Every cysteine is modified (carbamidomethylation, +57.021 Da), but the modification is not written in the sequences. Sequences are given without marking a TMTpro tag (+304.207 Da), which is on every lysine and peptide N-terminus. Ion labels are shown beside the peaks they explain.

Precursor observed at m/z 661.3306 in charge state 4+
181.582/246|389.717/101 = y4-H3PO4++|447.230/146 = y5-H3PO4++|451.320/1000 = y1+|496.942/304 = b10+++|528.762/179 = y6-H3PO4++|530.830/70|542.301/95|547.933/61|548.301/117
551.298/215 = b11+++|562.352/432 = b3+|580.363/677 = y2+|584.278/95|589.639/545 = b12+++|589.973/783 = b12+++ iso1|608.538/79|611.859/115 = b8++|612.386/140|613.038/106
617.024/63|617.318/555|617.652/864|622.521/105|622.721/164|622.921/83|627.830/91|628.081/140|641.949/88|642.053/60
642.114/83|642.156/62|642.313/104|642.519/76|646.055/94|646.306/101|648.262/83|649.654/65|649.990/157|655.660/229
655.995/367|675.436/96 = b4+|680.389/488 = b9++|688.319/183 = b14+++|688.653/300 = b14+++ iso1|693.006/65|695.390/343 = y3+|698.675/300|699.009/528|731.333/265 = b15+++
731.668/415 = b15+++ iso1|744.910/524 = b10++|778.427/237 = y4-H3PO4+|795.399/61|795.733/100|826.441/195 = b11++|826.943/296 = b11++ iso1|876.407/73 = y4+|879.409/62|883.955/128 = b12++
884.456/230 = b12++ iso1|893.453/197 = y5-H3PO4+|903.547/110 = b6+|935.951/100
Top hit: GTVIIDRYHEYDT[+79.9663]DEK [0.99]
PTMs: phosphorylation on T13
Formula: C101[13C]14H179N24[15N]4O40P
Bonds covered: 11 of 15
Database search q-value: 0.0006
Protein match: GRAM domain-containing protein (PF3D7_0803600.1, A0A146M1U1)
Position in protein: 1177-1192
Species: Plasmodium falciparum
Measured neutral mass: 2641.293 Da
Residues whose order the peaks leave open: G1-V3, I5-D6, R7-Y8

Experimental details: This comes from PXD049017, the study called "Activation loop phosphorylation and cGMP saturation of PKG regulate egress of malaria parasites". Species of origin: Plasmodium falciparum 3D7. Sample details: strain: 3D7; material: schizonts; treatment: compound 2 for 2 h then washout for 15 min; extract: phosphopeptides (SMOAC TiO2 and Fe-NTA), high pH reversed-phase fraction; tmt mix: PKG-GFP control, pkg T695A and pkg T695E lines (rapamycin treated), 3 biological x 2 technical replicates; fraction: 4. The proteins underwent trypsin digestion. Recorded with CID fragmentation (instrument: Orbitrap Eclipse).